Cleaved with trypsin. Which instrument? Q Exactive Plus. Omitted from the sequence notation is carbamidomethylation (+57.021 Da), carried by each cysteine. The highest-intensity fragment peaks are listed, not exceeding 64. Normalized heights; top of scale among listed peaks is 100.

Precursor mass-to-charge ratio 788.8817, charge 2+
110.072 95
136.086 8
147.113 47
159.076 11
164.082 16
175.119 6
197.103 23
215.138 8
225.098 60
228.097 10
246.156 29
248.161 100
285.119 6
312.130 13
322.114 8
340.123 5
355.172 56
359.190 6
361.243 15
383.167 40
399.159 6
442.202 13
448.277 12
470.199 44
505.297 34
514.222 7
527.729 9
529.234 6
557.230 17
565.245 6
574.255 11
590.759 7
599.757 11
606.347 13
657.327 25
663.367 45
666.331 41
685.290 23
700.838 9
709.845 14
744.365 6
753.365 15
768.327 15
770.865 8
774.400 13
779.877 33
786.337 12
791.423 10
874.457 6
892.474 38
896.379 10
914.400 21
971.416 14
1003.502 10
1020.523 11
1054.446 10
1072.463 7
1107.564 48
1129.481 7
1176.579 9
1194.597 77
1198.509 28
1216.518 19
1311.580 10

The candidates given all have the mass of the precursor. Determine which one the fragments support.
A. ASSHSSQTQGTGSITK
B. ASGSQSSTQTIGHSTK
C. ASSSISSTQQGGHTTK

Answer: A, ASSHSSQTQGTGSITK. The b and y ion matches total 27 for A, 5 for B and 6 for C.

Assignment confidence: almost certain, 99%
Peak assignments:
- immonium H, 110.072
- y1, 147.113
- b2, 159.076
- SH-CO internal, 197.103
- IT internal, 215.138
- SH internal, 225.098
- b3-H2O, 228.097
- y2, 248.161
- SSH internal, 312.130
- a4, 355.172
- TGSI internal, 359.190
- y3, 361.243
- b4, 383.167
- SSHS internal, 399.159
- a5, 442.202
- y4, 448.277
- b5, 470.199
- y5, 505.297
- b11-H2O(2+), 527.729
- a6, 529.234
- b6, 557.230
- b12(2+), 565.245
- b13-H2O(2+), 599.757
- y6, 606.347
- y13-H2O(2+), 657.327
- y7, 663.367
- y13(2+), 666.331
- b7, 685.290
- y14-H2O(2+), 700.838
- y14(2+), 709.845
- y15(2+), 753.365
- b8-H2O, 768.327
- y8-NH3, 774.400
- p-H2O(2+), 779.877
- b8, 786.337
- y8, 791.423
- y9-H2O, 874.457
- y9, 892.474
- b9-H2O, 896.379
- b9, 914.400
- b10, 971.416
- y10-NH3, 1003.502
- y10, 1020.523
- b11-H2O, 1054.446
- b11, 1072.463
- y11, 1107.564
- b12, 1129.481
- y12-H2O, 1176.579
- y12, 1194.597
- b13-H2O, 1198.509
- b13, 1216.518